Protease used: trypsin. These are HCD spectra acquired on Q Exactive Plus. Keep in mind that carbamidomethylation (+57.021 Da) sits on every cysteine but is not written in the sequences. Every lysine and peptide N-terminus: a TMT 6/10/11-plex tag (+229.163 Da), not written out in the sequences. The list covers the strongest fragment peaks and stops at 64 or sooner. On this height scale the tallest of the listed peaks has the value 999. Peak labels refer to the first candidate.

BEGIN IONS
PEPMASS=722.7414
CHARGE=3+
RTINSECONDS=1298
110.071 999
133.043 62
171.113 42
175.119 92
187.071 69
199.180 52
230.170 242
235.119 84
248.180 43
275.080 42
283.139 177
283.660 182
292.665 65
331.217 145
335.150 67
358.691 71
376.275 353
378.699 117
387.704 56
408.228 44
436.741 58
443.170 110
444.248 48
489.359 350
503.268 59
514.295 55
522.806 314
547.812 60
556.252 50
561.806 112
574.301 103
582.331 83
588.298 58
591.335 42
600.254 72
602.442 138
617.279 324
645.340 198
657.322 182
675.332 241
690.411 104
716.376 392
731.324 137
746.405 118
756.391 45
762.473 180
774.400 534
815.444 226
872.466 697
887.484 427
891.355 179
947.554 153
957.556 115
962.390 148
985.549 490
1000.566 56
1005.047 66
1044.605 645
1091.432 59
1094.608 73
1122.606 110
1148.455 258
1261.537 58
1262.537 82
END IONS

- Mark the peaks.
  {"y1 +K": 376.275, "y2 +L": 489.359, "y3 +I": 602.442, "y4 +C": 762.473, "y6 +GQ": 947.554, "y7 +P": 1044.605, "y7 2+": 522.806, "y8 2+ +H": 591.335, "b3 +GSE": 503.268, "b4 +A": 574.301, "b5 +A": 645.340, "b6 +A": 716.376, "b7 +V": 815.444, "b8 +G": 872.466, "b9 +L": 985.549, "b10 +H": 1122.606, "b10 2+": 561.806, "y7-NH3 2+": 514.295, "a9": 957.556, "a10": 1094.608, "internal-AV": 171.113, "internal-HP": 235.119, "internal-PGQ": 283.139, "internal-PGQC": 443.170, "internal-PGQCI": 556.252, "Imm-H": 110.071, "Imm-C(cam)": 133.043, "intact tag": 230.170}

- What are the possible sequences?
  GSEAAAVGLHPGQCILK [0.99]